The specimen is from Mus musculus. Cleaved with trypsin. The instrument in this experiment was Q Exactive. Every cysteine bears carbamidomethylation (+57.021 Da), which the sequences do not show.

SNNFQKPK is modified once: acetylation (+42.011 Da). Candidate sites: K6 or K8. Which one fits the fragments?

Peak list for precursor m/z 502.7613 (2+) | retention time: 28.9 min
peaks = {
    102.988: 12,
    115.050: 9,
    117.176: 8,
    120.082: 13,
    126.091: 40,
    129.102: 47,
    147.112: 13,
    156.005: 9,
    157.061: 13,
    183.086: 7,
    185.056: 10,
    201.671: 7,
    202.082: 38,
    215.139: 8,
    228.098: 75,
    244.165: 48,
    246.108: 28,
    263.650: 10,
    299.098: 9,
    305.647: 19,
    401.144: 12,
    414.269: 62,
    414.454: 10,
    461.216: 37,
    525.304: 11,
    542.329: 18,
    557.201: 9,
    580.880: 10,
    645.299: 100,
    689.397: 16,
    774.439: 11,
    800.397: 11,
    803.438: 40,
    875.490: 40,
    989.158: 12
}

The site of modification is K6; the peptide is SNNFQK(+42.01)PK. Evidence: y1 at 147.112 and y2 at 244.165. Fits K6. Does not fit K8.

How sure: near certain
Identified fragments: 147.11 y1; 244.17 y2; 414.27 y3; 542.33 y4; 689.40 y5; 803.44 y6; 202.08 b2; 129.10 y1-H2O; 525.30 y4-NH3; 185.06 b2-NH3; 299.10 b3-NH3; 120.08 Imm-F; 126.09 Imm-K(ac)-NH3